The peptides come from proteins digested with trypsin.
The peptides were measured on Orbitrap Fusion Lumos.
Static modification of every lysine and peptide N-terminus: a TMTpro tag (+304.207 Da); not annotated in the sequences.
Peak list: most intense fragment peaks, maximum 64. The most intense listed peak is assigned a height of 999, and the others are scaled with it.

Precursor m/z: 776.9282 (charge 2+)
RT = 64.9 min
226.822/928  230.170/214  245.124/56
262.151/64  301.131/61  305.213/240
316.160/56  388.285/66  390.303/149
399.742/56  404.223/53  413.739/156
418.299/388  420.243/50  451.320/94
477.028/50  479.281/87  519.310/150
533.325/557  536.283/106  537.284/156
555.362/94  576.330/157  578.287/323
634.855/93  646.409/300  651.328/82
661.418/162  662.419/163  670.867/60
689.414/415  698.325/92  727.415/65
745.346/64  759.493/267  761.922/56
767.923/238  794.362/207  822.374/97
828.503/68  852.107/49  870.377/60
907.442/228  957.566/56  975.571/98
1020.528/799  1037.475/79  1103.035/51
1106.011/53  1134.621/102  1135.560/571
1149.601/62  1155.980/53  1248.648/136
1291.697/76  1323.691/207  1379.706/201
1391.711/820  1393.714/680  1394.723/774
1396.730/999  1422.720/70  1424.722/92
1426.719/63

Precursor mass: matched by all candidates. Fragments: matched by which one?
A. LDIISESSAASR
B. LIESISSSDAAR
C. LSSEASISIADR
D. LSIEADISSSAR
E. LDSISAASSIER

A, which is LDIISESSAASR. b and y ions matched to peaks: 13 for A, 2 for B, 2 for C, 2 for D and 4 for E.

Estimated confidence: 0.99
Explained peaks:
245.124	y2-17
262.151	y2
305.213	cleaved tag
316.160	y3-17
390.303	a1
404.223	y4
418.299	b1
533.325	b2
578.287	y6
646.409	b3
759.493	b4
767.923	prec-18^2
794.362	y8
828.503	b5-18
907.442	y9
957.566	b6-18
975.571	b6
1020.528	y10
1135.560	y11
1291.697	b10